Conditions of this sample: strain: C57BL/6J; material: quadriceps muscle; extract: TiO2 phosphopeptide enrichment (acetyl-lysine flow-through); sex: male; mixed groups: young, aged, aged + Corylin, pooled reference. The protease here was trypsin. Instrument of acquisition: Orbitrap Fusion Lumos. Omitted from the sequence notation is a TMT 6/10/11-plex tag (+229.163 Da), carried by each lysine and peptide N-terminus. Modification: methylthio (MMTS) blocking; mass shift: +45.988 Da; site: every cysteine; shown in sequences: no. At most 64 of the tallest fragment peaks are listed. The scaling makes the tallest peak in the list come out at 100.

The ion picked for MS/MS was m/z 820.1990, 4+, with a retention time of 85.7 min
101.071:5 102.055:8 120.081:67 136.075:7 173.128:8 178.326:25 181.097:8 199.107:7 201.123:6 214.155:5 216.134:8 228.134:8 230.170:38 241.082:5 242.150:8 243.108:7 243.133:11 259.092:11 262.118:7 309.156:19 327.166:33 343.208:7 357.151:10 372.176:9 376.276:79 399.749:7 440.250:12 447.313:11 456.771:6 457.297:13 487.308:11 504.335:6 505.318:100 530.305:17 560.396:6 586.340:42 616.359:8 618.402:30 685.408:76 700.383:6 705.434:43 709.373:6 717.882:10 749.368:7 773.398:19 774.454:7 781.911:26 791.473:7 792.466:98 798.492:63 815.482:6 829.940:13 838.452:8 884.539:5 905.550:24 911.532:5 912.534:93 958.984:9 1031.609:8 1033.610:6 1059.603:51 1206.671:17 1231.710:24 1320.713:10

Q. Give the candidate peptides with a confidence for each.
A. NLEVLNFFNNQIEELPTQISSLQ[+0.9840]K
ID confidence: almost certain, 99%
Also possible: -

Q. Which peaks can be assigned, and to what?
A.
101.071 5 immonium Q
102.055 8 immonium E
120.081 67 immonium F
136.075 7 ?
173.128 8 IS-CO internal
178.326 25 ?
181.097 8 PT-H2O internal
199.107 7 PT internal
201.123 6 IS internal
214.155 5 QI-CO internal
216.134 8 ?
228.134 8 LN internal
230.170 38 tag ion
241.082 5 EE-H2O internal
242.150 8 QI internal
243.108 7 NQ internal
243.133 11 LE internal
259.092 11 EE internal
262.118 7 NF internal
309.156 19 PTQ-H2O internal
327.166 33 PTQ internal
343.208 7 ?
357.151 10 NNQ internal
372.176 9 IEE internal
376.276 79 y1+
399.749 7 ?
440.250 12 LPTQ internal
447.313 11 ?
456.771 6 ?
457.297 13 b2+
487.308 11 y2-H2O+
504.335 6 ?
505.318 100 y2+
530.305 17 ?
560.396 6 ?
586.340 42 b3+
616.359 8 y9++
618.402 30 y3+
685.408 76 b4+
700.383 6 ?
705.434 43 y4+
709.373 6 ?
717.882 10 ?
749.368 7 ?
773.398 19 ?
774.454 7 y5-H2O+
781.911 26 ?
791.473 7 ?
792.466 98 y5+
798.492 63 b5+
815.482 6 ?
829.940 13 ?
838.452 8 ?
884.539 5 a6+
905.550 24 y6+
911.532 5 ?
912.534 93 b6+
958.984 9 ?
1031.609 8 a7+
1033.610 6 y7+
1059.603 51 b7+
1206.671 17 b8+
1231.710 24 y9+
1320.713 10 b9+

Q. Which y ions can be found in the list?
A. y1, y2, y3, y4, y5, y6, y7 and y9.